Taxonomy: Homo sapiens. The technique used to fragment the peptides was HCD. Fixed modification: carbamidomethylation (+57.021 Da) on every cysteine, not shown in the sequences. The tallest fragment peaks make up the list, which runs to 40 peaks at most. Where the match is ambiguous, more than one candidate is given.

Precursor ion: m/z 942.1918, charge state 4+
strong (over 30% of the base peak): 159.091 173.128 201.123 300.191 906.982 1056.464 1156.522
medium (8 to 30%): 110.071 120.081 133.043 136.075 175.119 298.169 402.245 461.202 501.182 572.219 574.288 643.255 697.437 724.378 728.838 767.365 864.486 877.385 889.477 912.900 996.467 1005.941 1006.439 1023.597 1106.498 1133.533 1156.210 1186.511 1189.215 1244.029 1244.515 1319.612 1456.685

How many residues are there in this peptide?
Residue count: 30.

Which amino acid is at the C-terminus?
Arginine, i.e. R.

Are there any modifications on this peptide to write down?
Yes, the peptide bears deamidation on N27.

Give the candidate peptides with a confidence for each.
SLVLQRPQTWADCVTWACHHWHTQYSN(+0.98)NIR
Confidence in the match: 95%
Alternatives: nothing close

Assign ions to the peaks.
173.128: a2 | 201.123: b2 | 1056.464: y16(2+) | 300.191: b3 | 159.091: immonium W | 1006.439: y15(2+)+i | 1133.533: y9 | 402.245: y3 | 175.119: y1 | 912.900: y14(2+) | 1189.215: y28(3+) | 461.202: HHW internal | 110.071: immonium H | 996.467: y8 | 1319.612: y10 | 1005.941: y15(2+) | 136.075: immonium Y | 877.385: y13(2+) | 697.437: b6 | 1023.597: b9 | 133.043: immonium C(cam) | 767.365: y6 | 728.838: y11(2+)